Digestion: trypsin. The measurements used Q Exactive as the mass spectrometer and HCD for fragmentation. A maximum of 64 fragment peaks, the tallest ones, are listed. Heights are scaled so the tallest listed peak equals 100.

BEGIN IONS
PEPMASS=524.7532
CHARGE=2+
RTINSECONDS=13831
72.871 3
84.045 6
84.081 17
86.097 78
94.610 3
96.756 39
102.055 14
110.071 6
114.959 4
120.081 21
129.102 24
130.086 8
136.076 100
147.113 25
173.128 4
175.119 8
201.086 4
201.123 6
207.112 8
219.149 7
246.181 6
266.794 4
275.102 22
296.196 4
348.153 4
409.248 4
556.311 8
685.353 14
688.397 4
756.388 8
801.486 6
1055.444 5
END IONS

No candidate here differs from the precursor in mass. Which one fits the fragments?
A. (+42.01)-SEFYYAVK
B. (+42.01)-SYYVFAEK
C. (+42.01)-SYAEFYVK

Answer: C ((+42.01)-SYAEFYVK).

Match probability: 99%
Peak labels:
- imm Y, 136.076
- y1, 147.113
- y1-18, 129.102
- b2-18, 275.102
- imm F, 120.081
- imm K-17, 84.081
- y5, 685.353
- a1, 102.055
- y4, 556.311
- y6, 756.388
- y1-17, 130.086
- y2, 246.181
- imm E-18, 84.045
- internal AEF, 348.153
- y3, 409.248
- internal AE, 201.086